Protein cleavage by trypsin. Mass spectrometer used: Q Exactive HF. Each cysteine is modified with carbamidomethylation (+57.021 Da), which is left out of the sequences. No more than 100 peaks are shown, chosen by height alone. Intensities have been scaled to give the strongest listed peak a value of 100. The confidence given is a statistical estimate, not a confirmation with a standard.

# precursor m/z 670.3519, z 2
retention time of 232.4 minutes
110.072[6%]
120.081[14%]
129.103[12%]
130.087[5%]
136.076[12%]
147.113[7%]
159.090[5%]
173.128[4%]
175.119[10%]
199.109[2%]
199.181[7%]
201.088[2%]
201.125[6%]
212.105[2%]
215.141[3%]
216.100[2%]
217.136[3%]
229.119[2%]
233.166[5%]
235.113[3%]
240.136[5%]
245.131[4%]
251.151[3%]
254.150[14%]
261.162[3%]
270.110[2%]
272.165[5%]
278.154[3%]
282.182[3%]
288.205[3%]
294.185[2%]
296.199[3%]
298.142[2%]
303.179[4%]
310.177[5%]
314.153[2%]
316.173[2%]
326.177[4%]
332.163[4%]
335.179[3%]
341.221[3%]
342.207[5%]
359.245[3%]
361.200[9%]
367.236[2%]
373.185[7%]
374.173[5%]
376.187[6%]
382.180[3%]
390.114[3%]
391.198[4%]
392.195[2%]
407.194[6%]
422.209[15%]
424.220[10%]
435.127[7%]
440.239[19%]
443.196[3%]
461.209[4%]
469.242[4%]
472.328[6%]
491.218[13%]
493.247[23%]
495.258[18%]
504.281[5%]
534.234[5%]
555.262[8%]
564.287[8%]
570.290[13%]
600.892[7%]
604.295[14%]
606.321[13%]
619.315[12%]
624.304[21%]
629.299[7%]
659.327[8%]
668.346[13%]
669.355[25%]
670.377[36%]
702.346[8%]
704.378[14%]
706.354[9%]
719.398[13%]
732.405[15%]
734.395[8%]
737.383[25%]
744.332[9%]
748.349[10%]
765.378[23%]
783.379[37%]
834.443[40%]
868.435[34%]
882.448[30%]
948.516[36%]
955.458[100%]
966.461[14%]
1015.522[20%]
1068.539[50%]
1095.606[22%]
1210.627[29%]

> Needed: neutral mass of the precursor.
The calculation (m/z − 1.00728) × 2 returns 1338.689 Da.

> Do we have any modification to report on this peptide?
None to report.

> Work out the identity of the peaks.
147.113 -> y1, 310.177 -> y2, 424.220 -> y3, 495.258 -> y4, 624.304 -> y5, 737.383 -> y6, 868.435 -> y7, 955.458 -> y8, 1068.539 -> y9, 272.165 -> b3, 129.103 -> y1-H2O, 130.087 -> y1-NH3, 407.194 -> y3-NH3, 254.150 -> b3-H2O, 367.236 -> b4-H2O, 314.153 -> internal LSM-H2O, 332.163 -> internal LSM, 374.173 -> internal MLE, 461.209 -> internal SMLE, 136.076 -> imm. Y

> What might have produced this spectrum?
ASILSMLEANYK [secure]
Looks chimeric with: KDFLDIIASGMK (2+), giving 278.154 -> y2, 391.198 -> b3, 422.209 -> y4, 493.247 -> y5, 504.281 -> b4, 834.443 -> y8